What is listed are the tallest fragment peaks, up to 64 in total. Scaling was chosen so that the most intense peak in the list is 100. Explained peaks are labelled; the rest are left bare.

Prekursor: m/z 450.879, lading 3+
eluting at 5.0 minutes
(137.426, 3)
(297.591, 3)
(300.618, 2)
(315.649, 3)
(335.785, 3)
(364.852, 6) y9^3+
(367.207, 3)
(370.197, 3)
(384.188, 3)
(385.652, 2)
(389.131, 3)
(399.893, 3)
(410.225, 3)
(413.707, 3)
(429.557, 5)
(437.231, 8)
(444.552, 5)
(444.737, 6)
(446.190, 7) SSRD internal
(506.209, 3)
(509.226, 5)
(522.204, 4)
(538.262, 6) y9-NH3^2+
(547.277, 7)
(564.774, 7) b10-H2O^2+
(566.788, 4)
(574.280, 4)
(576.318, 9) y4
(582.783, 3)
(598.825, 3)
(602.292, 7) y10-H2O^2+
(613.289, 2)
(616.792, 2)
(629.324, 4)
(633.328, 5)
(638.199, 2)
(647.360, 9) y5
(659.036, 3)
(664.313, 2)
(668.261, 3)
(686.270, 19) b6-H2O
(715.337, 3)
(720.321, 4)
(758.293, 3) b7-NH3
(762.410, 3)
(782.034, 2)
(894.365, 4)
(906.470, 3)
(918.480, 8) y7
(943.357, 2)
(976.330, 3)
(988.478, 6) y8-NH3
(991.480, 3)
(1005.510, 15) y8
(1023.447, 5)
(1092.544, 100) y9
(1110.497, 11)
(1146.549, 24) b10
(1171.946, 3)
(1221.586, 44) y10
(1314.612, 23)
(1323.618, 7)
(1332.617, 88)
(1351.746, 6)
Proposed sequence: EESSRDASRKW
Estimated confidence: 0.99
Modifications: none
Molecular formula: C55H87N19O21
Bond coverage: 7 of 10
Protein: Phosphatidylinositol 3,4,5-trisphosphate-dependent Rac exchanger 1 protein (PREX1, Q8TCU6)
Position in protein: 1357-1367
Organism: Homo sapiens
Neutral mass: 1349.615 Da

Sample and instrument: Material from Homo sapiens was analysed. Recorded for this sample: material: pleural effusion cells; clinical group: epithelioid malignant pleural mesothelioma; extract: HLA class I peptides (W6/32 immunoprecipitation). These peptides were analyzed without prior protease digestion. The measurements were made on Bruker Daltonics timsTOF series.